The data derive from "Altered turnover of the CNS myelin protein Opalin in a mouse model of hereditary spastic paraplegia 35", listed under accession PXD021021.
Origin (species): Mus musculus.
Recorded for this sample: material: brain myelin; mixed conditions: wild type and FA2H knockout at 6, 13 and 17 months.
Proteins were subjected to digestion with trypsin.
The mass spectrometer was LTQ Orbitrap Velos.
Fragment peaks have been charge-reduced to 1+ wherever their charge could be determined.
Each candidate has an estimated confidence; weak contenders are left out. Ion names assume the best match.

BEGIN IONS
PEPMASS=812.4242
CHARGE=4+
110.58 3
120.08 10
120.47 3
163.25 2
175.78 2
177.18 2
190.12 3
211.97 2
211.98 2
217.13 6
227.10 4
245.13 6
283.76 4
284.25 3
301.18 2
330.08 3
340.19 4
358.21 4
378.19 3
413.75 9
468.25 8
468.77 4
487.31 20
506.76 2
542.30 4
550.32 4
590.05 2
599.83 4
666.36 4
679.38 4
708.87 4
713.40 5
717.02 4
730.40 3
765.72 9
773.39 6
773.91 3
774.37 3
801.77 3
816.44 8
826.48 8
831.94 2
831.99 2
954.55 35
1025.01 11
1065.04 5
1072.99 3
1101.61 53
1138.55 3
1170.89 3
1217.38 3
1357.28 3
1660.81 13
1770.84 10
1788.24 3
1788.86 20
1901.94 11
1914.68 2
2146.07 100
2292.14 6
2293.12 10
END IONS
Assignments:
ion	m/z
Imm-F	120.08
y10²⁺	713.40
b6	773.39
b16-NH3²⁺	1065.04
y7	1101.61
b14-NH3	1901.94
b16	2146.07
Candidate sequences: {"[TMT6plex]-GSAGPC[Propionamide]C[Propionamide]TPTK[TMT6plex]MSPINMLYFNGK[TMT6plex]": "toss-up"}